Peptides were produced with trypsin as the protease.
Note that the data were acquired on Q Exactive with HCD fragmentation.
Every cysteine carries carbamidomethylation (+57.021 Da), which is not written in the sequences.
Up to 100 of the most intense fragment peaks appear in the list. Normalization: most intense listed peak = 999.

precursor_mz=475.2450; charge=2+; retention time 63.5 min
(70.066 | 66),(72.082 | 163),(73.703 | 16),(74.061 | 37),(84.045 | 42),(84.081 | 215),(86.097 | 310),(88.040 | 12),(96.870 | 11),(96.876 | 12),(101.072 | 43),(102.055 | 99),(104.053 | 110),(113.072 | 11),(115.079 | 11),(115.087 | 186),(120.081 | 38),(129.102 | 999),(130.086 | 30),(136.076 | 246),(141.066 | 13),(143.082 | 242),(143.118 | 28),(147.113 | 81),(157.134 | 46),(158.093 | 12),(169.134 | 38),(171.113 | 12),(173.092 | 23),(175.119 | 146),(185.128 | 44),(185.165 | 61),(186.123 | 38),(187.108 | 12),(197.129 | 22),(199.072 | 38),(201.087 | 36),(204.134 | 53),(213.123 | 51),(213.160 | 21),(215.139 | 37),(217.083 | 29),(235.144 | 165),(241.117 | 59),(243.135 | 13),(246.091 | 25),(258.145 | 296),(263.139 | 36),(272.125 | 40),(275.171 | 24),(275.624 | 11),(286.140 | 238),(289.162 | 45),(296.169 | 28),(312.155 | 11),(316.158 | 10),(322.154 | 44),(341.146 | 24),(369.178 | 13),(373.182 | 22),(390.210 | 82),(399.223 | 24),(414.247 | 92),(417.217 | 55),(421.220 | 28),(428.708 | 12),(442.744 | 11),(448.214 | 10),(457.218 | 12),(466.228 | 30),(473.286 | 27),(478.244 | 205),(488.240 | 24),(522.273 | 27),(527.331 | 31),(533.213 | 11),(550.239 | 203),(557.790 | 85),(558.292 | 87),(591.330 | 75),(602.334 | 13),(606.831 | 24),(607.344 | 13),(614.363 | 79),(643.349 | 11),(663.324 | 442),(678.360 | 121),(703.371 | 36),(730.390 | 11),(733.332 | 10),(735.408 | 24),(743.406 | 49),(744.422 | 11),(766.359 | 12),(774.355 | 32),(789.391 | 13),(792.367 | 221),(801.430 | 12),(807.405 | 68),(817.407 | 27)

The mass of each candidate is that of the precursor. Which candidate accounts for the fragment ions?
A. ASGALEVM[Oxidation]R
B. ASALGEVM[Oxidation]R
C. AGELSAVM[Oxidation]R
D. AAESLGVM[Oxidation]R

D
Counting the matched b and y ions gives 3 for A, 3 for B, 3 for C and 10 for D.

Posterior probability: 99%
Peak assignments: immonium V at 72.082, immonium E-H2O at 84.045, immonium L/I at 86.097, immonium E at 102.055, immonium M at 104.053, a2 at 115.087, b2 at 143.082, y1-NH3 at 158.093, y1 at 175.119, internal SLG at 258.145, b3 at 272.125, y5(2+) at 296.169, y2 at 322.154, b4-H2O at 341.146, y4-CH4SO at 414.247, internal LGVM[Oxidation] at 417.217, y3 at 421.220, y4 at 478.244, y5-CH4SO at 527.331, y5 at 591.330, y6-CH4SO at 614.363, y6 at 678.360, y7-CH4SO at 743.406, y7-H2O at 789.391, y7 at 807.405